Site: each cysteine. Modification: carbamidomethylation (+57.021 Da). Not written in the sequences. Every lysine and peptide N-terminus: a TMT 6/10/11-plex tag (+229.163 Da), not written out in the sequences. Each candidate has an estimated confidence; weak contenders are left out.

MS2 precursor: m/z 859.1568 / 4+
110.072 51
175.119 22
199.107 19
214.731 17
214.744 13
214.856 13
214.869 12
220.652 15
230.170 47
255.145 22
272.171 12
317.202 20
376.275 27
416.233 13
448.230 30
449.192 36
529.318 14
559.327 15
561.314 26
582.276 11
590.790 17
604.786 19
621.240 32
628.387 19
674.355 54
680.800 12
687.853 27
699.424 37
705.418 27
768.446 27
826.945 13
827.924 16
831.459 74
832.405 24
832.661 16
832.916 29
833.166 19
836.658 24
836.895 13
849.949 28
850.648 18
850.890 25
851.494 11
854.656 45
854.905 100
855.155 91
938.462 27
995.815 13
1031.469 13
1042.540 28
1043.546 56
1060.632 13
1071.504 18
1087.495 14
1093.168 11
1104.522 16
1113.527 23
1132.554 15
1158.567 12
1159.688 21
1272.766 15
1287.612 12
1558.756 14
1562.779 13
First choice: no confident match
Observed mass: 3432.598 Da

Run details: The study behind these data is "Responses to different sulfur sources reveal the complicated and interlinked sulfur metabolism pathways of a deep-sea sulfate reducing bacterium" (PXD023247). In terms of species, the sample is from Oceanidesulfovibrio marinus. Conditions of this sample: run type: fraction series; strain: CS1; material: cells. The proteins were cleaved with trypsin. Acquired on Q Exactive Plus with HCD.